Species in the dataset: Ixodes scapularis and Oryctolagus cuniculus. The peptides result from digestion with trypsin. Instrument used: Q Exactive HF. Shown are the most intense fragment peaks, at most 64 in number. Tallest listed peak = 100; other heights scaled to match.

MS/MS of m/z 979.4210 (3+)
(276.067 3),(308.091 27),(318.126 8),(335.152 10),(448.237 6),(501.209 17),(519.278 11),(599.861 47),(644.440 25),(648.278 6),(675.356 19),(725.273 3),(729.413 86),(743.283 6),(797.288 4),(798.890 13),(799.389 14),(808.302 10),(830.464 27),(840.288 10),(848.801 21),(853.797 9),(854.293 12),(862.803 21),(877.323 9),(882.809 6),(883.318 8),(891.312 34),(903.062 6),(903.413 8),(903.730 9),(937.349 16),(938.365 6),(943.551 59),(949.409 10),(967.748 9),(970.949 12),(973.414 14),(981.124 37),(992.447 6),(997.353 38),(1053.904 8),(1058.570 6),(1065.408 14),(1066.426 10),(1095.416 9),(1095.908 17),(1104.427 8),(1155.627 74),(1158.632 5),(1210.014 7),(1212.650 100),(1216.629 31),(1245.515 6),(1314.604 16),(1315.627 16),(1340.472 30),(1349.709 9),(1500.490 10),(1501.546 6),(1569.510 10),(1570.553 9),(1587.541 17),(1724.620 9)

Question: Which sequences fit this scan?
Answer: GGDRDFC(+57.02)EQC(+57.02)DC(+57.02)SHGPDLTPIAIC(+57.02)R (prob. 0.99)

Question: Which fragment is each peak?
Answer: int. C(+57.02)D = 276.067 | y2-17 = 318.126 | y2 = 335.152 | y3 = 448.237 | b5 = 501.209 | y4 = 519.278 | b6 = 648.278 | y12^2+ = 675.356 | y6 = 729.413 | y14^2+ = 798.890 | y14^2+ 13C = 799.389 | b7 = 808.302 | y7 = 830.464 | b14-18^2+ = 853.797 | b14-17^2+ = 854.293 | b14^2+ = 862.803 | b15^2+ = 891.312 | y22^3+ = 903.062 | b8 = 937.349 | y8 = 943.551 | precursor-18^3+ = 973.414 | b17^2+ = 997.353 | b18^2+ = 1053.904 | y9 = 1058.570 | b9 = 1065.408 | b19-18^2+ = 1095.416 | b19-17^2+ = 1095.908 | b19^2+ = 1104.427 | y10 = 1155.627 | y20-17^2+ = 1210.014 | y11 = 1212.650 | b11 = 1340.472 | y12 = 1349.709 | b13 = 1587.541